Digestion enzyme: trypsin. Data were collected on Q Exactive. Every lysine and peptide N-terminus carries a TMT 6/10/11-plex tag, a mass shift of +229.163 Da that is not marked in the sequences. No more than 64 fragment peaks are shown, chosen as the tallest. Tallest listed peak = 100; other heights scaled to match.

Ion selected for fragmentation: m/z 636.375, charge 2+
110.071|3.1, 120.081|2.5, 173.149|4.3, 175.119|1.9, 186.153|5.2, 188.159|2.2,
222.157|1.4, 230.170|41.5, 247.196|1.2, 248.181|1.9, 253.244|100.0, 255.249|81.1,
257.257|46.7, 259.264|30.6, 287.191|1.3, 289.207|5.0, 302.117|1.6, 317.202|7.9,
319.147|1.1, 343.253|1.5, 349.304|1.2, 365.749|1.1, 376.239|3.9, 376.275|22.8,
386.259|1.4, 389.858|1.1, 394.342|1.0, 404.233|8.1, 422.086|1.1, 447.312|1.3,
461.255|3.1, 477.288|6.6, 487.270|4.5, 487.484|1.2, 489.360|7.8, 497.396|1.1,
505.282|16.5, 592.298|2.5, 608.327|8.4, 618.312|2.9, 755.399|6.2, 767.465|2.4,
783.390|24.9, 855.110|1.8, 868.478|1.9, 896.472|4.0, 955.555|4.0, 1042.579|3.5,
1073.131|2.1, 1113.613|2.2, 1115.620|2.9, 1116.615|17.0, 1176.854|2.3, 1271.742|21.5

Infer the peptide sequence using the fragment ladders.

From precursor m/z 636.375 and charge 2+, the neutral mass comes to 1270.735 Da.

y ladder, read from the C-terminal end, beginning with water plus a proton (19.018):
y1 376.275: +357.257 = K(+229.16)
y2 489.360: +113.085 = L/I
y4 767.465: +278.105 = perhaps D + Y, or F + M (order unknown)
y6 955.555: +188.090 = perhaps S + T (order unknown)
Last y ion to whole peptide (MH+): 316.19 = S with the terminal +229.16

b series from the N-terminal end, starting value H+ (1.007):
b1 317.202: +316.195 = S with the terminal +229.16
b2 404.233: +87.031 = S
b3 505.282: +101.049 = T
b5 783.390: +278.108 = perhaps D + Y, or F + M (order unknown)
b6 896.472: +113.082 = L/I
Taking water and the last b ion from MH+ leaves 357.26 = K(+229.16)

So far the sequence reads SST<gap 278.108>LK, with masses in place of the unread parts. Mass does not tell L from I, so L stands for either.

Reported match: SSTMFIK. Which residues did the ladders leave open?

The gap of 278.108 is MF, calculated 278.109.
The whole peptide comes to 1270.736 Da, against 1270.735 measured.

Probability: 95%
Peak identities:
376.275 → y1
489.360 → y2
767.465 → y4
955.555 → y6
317.202 → b1
404.233 → b2
505.282 → b3
783.390 → b5
896.472 → b6
487.270 → b3-H2O
618.312 → b4-H2O
289.207 → a1
376.239 → a2
477.288 → a3
755.399 → a5
868.478 → a6
1271.742 → p
120.081 → F immonium
230.170 → tag ion